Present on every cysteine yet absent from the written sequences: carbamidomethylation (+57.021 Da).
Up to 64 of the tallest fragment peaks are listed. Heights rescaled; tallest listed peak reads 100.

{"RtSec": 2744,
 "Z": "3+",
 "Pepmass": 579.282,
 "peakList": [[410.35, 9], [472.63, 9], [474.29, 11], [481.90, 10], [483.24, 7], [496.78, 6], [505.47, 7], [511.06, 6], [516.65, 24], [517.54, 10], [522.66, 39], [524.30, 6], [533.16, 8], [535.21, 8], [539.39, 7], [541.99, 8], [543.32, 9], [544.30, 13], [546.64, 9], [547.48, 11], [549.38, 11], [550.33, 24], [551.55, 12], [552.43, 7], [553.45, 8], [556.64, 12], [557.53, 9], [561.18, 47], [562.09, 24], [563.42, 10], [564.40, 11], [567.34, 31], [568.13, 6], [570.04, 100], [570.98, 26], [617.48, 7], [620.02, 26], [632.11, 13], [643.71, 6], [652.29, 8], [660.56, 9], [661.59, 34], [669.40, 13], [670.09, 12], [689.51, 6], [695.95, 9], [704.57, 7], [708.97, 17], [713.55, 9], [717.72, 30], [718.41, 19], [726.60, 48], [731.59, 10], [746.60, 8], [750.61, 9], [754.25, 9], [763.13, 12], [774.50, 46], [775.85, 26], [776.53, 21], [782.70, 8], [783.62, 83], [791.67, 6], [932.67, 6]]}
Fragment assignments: 474.29: y4, 774.50: y7, 661.59: y12++, 783.62: y14++, 522.66: y14+++, 689.51: b6, 481.90: b9++, 632.11: b12++, 713.55: b13++, 763.13: b14++, 791.67: b15++
Ranked matches: {"GLMIHHTGDANDYVGK[Label:13C(6)15N(2)]": "very strong, 99%"}
PTMs: a heavy SILAC label on K16
Chemical formula: C68[13C]6H114N20[15N]2O24S
Backbone bonds with an ion: 8 of 15
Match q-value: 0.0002
Protein's organism: Staphylococcus aureus
Observed mass: 1734.824 Da

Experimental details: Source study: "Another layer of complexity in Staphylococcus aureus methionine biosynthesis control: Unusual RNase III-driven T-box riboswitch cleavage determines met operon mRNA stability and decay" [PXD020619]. The sample was sourced from Staphylococcus aureus subsp. aureus str. Newman. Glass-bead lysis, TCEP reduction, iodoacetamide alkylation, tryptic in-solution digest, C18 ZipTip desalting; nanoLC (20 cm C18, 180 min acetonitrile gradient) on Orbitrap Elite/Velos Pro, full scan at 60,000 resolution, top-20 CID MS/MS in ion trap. The proteins had been digested by trypsin. Method used for fragmentation: CID. Fragment masses are of low resolution, good to about 0.5 m/z.